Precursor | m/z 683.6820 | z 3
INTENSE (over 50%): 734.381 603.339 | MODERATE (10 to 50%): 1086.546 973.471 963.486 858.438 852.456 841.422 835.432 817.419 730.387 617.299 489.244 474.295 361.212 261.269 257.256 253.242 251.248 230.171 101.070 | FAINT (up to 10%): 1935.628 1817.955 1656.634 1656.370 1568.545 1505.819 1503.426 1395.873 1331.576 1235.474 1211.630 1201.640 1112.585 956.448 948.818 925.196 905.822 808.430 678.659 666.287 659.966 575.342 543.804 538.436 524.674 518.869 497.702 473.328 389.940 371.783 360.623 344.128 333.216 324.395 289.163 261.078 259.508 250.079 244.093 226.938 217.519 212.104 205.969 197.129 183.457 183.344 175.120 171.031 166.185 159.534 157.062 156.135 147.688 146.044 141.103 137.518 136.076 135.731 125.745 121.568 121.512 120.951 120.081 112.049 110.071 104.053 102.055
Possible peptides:
  [+229.1629]-MIEMTQLDQLQEANR (prob. 0.99)
PTMs: a TMT 6/10/11-plex tag on the N-terminus; Calculated monoisotopic mass: 2048.0234 Da; Precursor error: +0.4 ppm; Explained intensity: 55%; Bond coverage: 13 of 14; Source protein: Cancer susceptibility candidate protein 1 (MGAL_10B002333, A0A8B6E1P8)
Peak assignments:
- imm(Q), 101.070
- imm(E), 102.055
- imm(M), 104.053
- y1, 175.120
- tag ion, 230.171
- internal-DQ, 244.093
- y2, 289.163
- a1, 333.216
- b1, 361.212
- b2, 474.295
- y4, 489.244
- a3, 575.342
- b3, 603.339
- y5, 617.299
- y6, 730.387
- b4, 734.381
- b5-H2O, 817.419
- b5, 835.432
- y7-NH3, 841.422
- y7, 858.438
- y8-NH3, 956.448
- b6, 963.486
- y8, 973.471
- y9, 1086.546

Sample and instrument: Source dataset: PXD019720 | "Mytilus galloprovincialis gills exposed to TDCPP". Source species: Mytilus galloprovincialis. Sample details: run type: fraction series; material: gills; mixed conditions: control, solvent control (acetone) and TDCPP 10 µg/L at 7 and 28 days; extract: high pH reversed-phase peptide fraction; fraction: fraction 4. Enzyme used for proteolysis: trypsin. The spectra were recorded on LTQ Orbitrap Elite.